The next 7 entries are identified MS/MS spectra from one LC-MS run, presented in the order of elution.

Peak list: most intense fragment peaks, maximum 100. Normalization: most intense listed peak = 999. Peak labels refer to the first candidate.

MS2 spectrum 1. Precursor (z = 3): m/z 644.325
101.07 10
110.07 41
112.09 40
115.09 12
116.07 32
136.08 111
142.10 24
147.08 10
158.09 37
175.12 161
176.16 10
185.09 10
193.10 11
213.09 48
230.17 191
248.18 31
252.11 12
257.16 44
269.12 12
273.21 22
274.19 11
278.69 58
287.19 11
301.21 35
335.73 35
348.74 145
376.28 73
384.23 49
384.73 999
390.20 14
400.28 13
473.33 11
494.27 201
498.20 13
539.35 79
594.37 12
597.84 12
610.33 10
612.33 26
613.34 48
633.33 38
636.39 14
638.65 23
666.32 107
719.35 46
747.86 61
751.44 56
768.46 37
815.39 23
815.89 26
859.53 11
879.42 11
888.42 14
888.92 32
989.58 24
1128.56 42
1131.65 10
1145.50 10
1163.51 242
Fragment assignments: 175.12 -> y1 | 274.19 -> y2 | 494.27 -> y4 | 666.32 -> y6 | 1163.51 -> y11 | 287.19 -> b1 | 400.28 -> b2 | 278.69 -> b3(2+) | 768.46 -> b5 | 384.73 -> b5(2+) | 633.33 -> b10(2+) | 719.35 -> b12(2+) | 747.86 -> b13(2+) | 158.09 -> y1-NH3 | 257.16 -> y2-NH3 | 1145.50 -> y11-H2O | 539.35 -> b3-NH3 | 751.44 -> b5-NH3 | 638.65 -> p-NH3(3+) | 185.09 -> int. PD-CO | 213.09 -> int. PD | 269.12 -> int. PGN | 498.20 -> int. PGNNN[+0.9840] | 112.09 -> imm R-NH3 | 136.08 -> imm Y | 230.17 -> whole tag
Assignment: [+229.1629]-GIRPDPGNNN[+0.9840]GDGYVR - 85% / [+229.1629]-GIRPDPGN[+0.9840]NNGDGYVR - 5%
Explained intensity: 75%; Measured neutral mass: 1929.953 Da

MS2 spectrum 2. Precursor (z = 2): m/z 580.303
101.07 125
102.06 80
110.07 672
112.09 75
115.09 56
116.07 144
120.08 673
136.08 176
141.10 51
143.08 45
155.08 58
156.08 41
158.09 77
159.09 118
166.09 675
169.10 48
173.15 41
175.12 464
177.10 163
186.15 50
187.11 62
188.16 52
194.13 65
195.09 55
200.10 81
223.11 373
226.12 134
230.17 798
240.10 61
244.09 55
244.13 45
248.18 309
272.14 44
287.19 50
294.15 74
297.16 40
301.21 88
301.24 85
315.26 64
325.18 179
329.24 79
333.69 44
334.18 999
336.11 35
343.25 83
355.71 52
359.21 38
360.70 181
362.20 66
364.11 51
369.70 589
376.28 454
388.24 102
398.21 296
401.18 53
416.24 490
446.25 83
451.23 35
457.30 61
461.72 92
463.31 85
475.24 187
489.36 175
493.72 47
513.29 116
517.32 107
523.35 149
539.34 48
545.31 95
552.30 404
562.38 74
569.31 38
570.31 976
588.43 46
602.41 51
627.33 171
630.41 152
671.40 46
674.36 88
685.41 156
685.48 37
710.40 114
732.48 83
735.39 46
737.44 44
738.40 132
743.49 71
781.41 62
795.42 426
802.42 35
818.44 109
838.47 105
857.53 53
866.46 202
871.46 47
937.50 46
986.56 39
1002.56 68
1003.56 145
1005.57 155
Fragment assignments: 166.09 -> y1 | 223.11 -> y2 | 294.15 -> y3 | 287.19 -> b1 | 416.24 -> b2 | 513.29 -> b3 | 570.31 -> b4 | 738.40 -> b6 | 795.42 -> b7 | 866.46 -> b8 | 937.50 -> b9 | 552.30 -> b4-H2O | 388.24 -> a2 | 710.40 -> a6 | 838.47 -> a8 | 200.10 -> int. AGA | 226.12 -> int. GPA | 297.16 -> int. PAGA | 451.23 -> int. PGPAGA | 102.06 -> imm E | 120.08 -> imm F | 230.17 -> whole tag
Assignment: [+229.1629]-GEPGPAGAAGF - 99%
Explained intensity: 39%; Measured neutral mass: 1158.591 Da

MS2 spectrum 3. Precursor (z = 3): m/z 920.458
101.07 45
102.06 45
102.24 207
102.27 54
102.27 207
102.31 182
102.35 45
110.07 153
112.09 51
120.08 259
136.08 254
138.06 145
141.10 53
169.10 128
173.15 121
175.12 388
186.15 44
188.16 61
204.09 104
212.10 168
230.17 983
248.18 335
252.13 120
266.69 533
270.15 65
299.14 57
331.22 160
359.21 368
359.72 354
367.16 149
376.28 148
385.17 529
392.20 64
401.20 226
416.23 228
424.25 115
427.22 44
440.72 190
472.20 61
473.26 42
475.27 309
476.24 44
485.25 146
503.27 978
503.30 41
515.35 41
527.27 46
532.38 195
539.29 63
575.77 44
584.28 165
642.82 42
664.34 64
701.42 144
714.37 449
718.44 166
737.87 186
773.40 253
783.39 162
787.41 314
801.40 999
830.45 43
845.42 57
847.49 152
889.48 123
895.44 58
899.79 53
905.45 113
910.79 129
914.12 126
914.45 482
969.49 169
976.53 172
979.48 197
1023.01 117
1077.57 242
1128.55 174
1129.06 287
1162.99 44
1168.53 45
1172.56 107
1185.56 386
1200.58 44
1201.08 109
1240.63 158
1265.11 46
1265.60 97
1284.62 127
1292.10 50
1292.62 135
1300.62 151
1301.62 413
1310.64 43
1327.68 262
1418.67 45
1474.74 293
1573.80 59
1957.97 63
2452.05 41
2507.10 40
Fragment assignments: 175.12 -> y1 | 532.38 -> y2 | 266.69 -> y2(2+) | 718.44 -> y4 | 359.72 -> y4(2+) | 847.49 -> y5 | 424.25 -> y5(2+) | 976.53 -> y6 | 1077.57 -> y7 | 539.29 -> y7(2+) | 1240.63 -> y8 | 1327.68 -> y9 | 664.34 -> y9(2+) | 1474.74 -> y10 | 737.87 -> y10(2+) | 1573.80 -> y11 | 787.41 -> y11(2+) | 895.44 -> y13(2+) | 1957.97 -> y15 | 979.48 -> y15(2+) | 1023.01 -> y16(2+) | 1128.55 -> y18(2+) | 1200.58 -> y20(2+) | 359.21 -> b1 | 416.23 -> b2 | 503.27 -> b3 | 714.37 -> b5 | 801.40 -> b6 | 969.49 -> b8 | 1185.56 -> b10 | 1284.62 -> b11 | 1292.62 -> b20(2+) | 515.35 -> y2-NH3 | 701.42 -> y4-NH3 | 830.45 -> y5-NH3 | 1310.64 -> y9-NH3 | 783.39 -> b6-H2O | 1168.53 -> b10-NH3 | 475.27 -> a3 | 773.40 -> a6 | 914.12 -> p-H2O(3+) | 914.45 -> p-NH3(3+) | 141.10 -> int. PA-CO | 169.10 -> int. PA | 212.10 -> int. PN | 252.13 -> int. PAT-H2O | 270.15 -> int. PAT | 299.14 -> int. SPN | 385.17 -> int. PATD | 102.06 -> imm E | 112.09 -> imm R-NH3 | 120.08 -> imm F | 136.08 -> imm Y | 230.17 -> whole tag | 1129.06 -> y18(2+) 13C | 1201.08 -> y20(2+) 13C
Assignment: [+229.1629]-EGSPNSPATDVFSYTEEGEK[+229.1629]R with an M+1 precursor - 99%
Explained intensity: 73%; Measured neutral mass: 2758.352 Da (M+1 peak)

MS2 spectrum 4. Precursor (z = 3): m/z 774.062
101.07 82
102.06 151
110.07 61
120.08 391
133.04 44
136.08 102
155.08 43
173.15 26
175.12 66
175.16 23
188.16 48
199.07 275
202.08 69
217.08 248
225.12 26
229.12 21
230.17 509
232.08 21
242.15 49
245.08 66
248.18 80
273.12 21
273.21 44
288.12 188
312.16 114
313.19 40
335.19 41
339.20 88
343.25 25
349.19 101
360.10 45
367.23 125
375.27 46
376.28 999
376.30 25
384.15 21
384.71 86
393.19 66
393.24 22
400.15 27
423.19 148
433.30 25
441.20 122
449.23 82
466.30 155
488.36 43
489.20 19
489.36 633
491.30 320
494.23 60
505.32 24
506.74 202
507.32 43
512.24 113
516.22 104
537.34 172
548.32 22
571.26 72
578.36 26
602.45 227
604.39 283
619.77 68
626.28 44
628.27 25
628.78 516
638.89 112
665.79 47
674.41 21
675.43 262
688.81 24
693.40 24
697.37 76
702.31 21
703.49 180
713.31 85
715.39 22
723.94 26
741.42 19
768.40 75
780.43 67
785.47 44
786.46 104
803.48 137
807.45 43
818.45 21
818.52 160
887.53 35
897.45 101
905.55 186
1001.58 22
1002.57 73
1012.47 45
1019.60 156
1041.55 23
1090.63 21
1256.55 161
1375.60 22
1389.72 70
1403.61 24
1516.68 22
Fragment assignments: 376.28 -> y1 | 491.30 -> y2 | 604.39 -> y3 | 675.43 -> y4 | 803.48 -> y5 | 367.23 -> b1 | 466.30 -> b2 | 537.34 -> b3 | 697.37 -> b4 | 349.19 -> b4(2+) | 768.40 -> b5 | 384.71 -> b5(2+) | 897.45 -> b6 | 449.23 -> b6(2+) | 1012.47 -> b7 | 506.74 -> b7(2+) | 571.26 -> b8(2+) | 1256.55 -> b9 | 628.78 -> b9(2+) | 1403.61 -> b10 | 702.31 -> b10(2+) | 785.47 -> y5-H2O | 786.46 -> y5-NH3 | 393.24 -> y5-H2O(2+) | 619.77 -> b9-H2O(2+) | 217.08 -> int. ED-CO | 229.12 -> int. LD | 232.08 -> int. AC[+57.0215] | 242.15 -> int. IQ | 245.08 -> int. ED | 313.19 -> int. IQA | 360.10 -> int. DED | 101.07 -> imm Q | 102.06 -> imm E | 110.07 -> imm H | 120.08 -> imm F | 133.04 -> imm C(cam) | 230.17 -> whole tag
Assignment: [+229.1629]-HVAC[+57.0215]AEDEDFIQALDK[+229.1629] with an M+1 precursor - 99%
Explained intensity: 56%; Measured neutral mass: 2319.164 Da (M+1 peak)

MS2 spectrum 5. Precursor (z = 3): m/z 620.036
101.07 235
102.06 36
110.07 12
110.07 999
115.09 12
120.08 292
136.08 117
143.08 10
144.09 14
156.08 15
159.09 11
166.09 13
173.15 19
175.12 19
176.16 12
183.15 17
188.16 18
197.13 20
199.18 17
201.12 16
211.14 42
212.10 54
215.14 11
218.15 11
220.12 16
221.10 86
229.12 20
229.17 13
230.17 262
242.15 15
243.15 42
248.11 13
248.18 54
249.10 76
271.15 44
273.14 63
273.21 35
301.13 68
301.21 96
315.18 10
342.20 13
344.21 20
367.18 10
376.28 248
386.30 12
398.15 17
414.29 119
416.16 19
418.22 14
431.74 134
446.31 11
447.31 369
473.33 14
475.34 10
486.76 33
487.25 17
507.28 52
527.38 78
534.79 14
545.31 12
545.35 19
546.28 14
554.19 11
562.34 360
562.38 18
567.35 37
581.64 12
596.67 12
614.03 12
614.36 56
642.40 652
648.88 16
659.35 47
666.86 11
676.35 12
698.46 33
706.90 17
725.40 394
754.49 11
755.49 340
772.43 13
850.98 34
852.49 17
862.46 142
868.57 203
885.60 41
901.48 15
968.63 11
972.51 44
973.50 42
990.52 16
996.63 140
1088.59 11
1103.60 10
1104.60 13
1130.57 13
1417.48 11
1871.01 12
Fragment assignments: 376.28 -> y1 | 447.31 -> y2 | 562.34 -> y3 | 725.40 -> y4 | 862.46 -> y5 | 431.74 -> y5(2+) | 990.52 -> y6 | 1103.60 -> y7 | 301.21 -> b1 | 414.29 -> b2 | 527.38 -> b3 | 642.40 -> b4 | 755.49 -> b5 | 868.57 -> b6 | 996.63 -> b7 | 567.35 -> b8(2+) | 648.88 -> b9(2+) | 545.31 -> y3-NH3 | 972.51 -> y6-H2O | 973.50 -> y6-NH3 | 486.76 -> y6-H2O(2+) | 487.25 -> y6-NH3(2+) | 273.21 -> a1 | 386.30 -> a2 | 968.63 -> a7 | 614.03 -> p-H2O(3+) | 614.36 -> p-NH3(3+) | 201.12 -> int. ID-CO | 229.12 -> int. ID | 242.15 -> int. LQ | 273.14 -> int. HY-CO | 301.13 -> int. HY | 342.20 -> int. IID | 416.16 -> int. HYD | 101.07 -> imm Q | 110.07 -> imm H | 136.08 -> imm Y | 230.17 -> whole tag | 1104.60 -> y7 13C
Assignment: [+229.1629]-AIIDILQHYDAK[+229.1629] - 99%
Explained intensity: 78%; Measured neutral mass: 1857.086 Da

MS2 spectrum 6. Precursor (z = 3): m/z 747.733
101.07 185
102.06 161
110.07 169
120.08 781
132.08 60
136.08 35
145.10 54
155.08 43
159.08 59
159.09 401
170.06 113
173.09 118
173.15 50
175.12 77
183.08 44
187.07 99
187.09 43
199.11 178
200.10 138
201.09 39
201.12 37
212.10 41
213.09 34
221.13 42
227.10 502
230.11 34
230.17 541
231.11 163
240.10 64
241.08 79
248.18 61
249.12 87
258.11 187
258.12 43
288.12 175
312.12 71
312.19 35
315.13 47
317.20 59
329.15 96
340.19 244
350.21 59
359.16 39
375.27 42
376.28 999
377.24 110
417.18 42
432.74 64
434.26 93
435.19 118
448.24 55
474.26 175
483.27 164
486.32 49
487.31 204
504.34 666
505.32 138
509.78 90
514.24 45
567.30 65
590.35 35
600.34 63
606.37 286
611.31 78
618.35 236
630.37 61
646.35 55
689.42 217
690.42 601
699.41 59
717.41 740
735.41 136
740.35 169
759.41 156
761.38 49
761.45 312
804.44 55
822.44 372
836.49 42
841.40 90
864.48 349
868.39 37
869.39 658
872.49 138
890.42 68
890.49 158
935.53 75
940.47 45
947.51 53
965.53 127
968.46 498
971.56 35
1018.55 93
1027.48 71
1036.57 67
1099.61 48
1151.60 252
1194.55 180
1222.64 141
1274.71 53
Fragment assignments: 376.28 -> y1 | 504.34 -> y2 | 690.42 -> y3 | 761.45 -> y4 | 890.49 -> y5 | 1018.55 -> y6 | 509.78 -> y6(2+) | 377.24 -> b1 | 434.26 -> b2 | 618.35 -> b4 | 717.41 -> b5 | 864.48 -> b6 | 965.53 -> b7 | 1036.57 -> b8 | 1151.60 -> b9 | 1222.64 -> b10 | 486.32 -> y2-H2O | 487.31 -> y2-NH3 | 872.49 -> y5-H2O | 600.34 -> b4-H2O | 699.41 -> b5-H2O | 590.35 -> a4 | 689.42 -> a5 | 836.49 -> a6 | 145.10 -> int. TA-CO | 155.08 -> int. GP | 159.08 -> int. AD-CO | 173.09 -> int. TA | 183.08 -> int. EA-H2O | 187.07 -> int. AD | 200.10 -> int. AQ | 201.09 -> int. EA | 221.13 -> int. FT-CO | 230.11 -> int. QE-CO | 231.11 -> int. FT-H2O | 240.10 -> int. QE-H2O | 249.12 -> int. FT | 258.11 -> int. QE | 258.12 -> int. AW | 288.12 -> int. TAD | 315.13 -> int. DAQ | 329.15 -> int. AQE | 359.16 -> int. TADA | 435.19 -> int. FTAD | 101.07 -> imm Q | 102.06 -> imm E | 120.08 -> imm F | 159.09 -> imm W | 230.17 -> whole tag
Assignment: [+229.1629]-FGPSVFTADAQEAWQK[+229.1629] with an M+1 precursor - 99%
Explained intensity: 61%; Measured neutral mass: 2240.177 Da (M+1 peak)

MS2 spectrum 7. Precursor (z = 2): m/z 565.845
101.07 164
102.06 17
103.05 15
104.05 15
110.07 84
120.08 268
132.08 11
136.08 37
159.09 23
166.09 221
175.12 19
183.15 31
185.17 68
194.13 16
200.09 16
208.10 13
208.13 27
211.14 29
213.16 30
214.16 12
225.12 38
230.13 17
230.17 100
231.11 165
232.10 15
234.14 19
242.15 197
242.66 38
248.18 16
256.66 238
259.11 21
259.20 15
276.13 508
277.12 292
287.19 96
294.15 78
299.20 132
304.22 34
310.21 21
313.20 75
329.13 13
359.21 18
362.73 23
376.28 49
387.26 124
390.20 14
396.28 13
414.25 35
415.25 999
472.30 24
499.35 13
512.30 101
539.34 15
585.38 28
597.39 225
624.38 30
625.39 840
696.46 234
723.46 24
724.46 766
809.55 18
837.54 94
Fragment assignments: 166.09 -> y1 | 294.15 -> y2 | 287.19 -> b1 | 415.25 -> b2 | 512.30 -> b3 | 625.39 -> b4 | 724.46 -> b5 | 837.54 -> b6 | 276.13 -> y2-H2O | 277.12 -> y2-NH3 | 390.20 -> y3-NH3 | 259.20 -> a1 | 387.26 -> a2 | 597.39 -> a4 | 696.46 -> a5 | 809.55 -> a6 | 183.15 -> int. PL-CO | 185.17 -> int. LV-CO | 211.14 -> int. PL | 213.16 -> int. LV | 214.16 -> int. IQ-CO | 242.15 -> int. IQ | 310.21 -> int. PLV | 101.07 -> imm Q | 120.08 -> imm F | 230.17 -> whole tag
Assignment: [+229.1629]-GQPLVIQF - 99%
Explained intensity: 80%; Measured neutral mass: 1129.675 Da

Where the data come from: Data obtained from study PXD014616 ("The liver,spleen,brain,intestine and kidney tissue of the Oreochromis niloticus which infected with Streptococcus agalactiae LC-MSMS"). The biological material was derived from Oreochromis niloticus niloticus. Sample details: fraction: 5. Peptides were produced with trypsin as the protease. Fragmentation: HCD; instrument: Q Exactive.